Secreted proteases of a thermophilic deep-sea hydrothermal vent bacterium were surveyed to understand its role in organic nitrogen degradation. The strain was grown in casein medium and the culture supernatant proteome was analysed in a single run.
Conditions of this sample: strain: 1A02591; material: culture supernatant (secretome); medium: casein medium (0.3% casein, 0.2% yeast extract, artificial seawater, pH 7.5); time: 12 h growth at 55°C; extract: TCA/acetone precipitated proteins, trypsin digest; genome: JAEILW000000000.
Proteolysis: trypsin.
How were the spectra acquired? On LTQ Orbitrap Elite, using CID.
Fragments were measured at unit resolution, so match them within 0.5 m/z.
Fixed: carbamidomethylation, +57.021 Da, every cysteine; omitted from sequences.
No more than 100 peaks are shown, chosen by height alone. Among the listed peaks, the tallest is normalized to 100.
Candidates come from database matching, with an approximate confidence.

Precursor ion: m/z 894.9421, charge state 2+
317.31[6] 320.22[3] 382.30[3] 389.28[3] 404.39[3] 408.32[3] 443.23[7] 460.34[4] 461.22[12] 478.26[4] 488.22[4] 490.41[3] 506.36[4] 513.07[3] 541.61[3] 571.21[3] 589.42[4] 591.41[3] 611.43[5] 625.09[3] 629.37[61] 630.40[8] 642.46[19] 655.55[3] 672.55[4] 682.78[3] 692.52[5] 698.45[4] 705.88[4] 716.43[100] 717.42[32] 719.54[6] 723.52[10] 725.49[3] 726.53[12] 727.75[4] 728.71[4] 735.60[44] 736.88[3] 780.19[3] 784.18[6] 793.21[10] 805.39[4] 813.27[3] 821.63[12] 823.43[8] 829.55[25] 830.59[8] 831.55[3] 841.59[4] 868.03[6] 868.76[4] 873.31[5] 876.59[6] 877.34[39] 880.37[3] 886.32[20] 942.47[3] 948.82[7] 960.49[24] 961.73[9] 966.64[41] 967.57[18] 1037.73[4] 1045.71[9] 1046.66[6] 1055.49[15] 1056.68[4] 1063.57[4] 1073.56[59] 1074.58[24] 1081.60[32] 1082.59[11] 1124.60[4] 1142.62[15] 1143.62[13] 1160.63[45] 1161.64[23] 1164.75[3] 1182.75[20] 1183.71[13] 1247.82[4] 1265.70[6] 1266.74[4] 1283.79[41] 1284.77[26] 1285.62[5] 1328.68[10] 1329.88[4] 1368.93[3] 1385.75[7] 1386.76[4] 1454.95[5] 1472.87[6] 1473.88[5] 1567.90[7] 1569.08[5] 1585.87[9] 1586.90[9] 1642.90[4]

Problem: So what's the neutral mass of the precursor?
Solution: Taking the proton mass 1.00728 off the m/z and then multiplying by 2 gives 1787.870 Da.

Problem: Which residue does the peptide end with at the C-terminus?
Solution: Residue: lysine (K).

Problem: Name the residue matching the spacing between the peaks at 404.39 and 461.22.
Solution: The gap equals 56.83 and corresponds to glycine (G), which has a residue mass of 57.02.

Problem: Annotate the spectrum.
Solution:
ion	m/z
y3 +IGK	317.31
y4 +S	404.39
y5 +G	461.22
y7 +PA	629.37
y8 +S	716.43
y9 +I	829.55
y10 +H	966.64
y11 +D	1081.60
y12 +T	1182.75
y13 +T	1283.79
y13²⁺	642.46
y15²⁺ +SV	735.60
y16²⁺ +D	793.21
y17²⁺ +G	821.63
b3 +FGD	320.22
b5 +SV	506.36
b8 +TTD	823.43
b9 +H	960.49
b10 +I	1073.56
b11 +S	1160.63
b13 +PA	1328.68
b14 +G	1385.75
b15 +S	1472.87
b16 +I	1585.87
b17 +G	1642.90
y7-H2O	611.43
y8-H2O	698.45
y11-H2O	1063.57
y12-H2O	1164.75
y13-H2O	1265.70
y15-H2O²⁺	726.53
b4-H2O	389.28
b5-H2O	488.22
b6-H2O	589.42
b8-H2O	805.39
b9-H2O	942.47
b10-H2O	1055.49
b11-H2O	1142.62
a5	478.26
precursor-H2O²⁺	886.32
y7+i	630.40
y8+i	717.42
y9+i	830.59
y10+i	967.57
b10-H2O+i	1056.68
b10+i	1074.58
y11+i	1082.59
b11-H2O+i	1143.62
b11+i	1161.64
y12+i	1183.71
y13+i	1284.77
b13+i	1329.88
b14+i	1386.76
b15+i	1473.88
b16+i	1586.90

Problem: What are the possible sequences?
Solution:
1. FGDSVTTDHISPAGSIGK: 0.99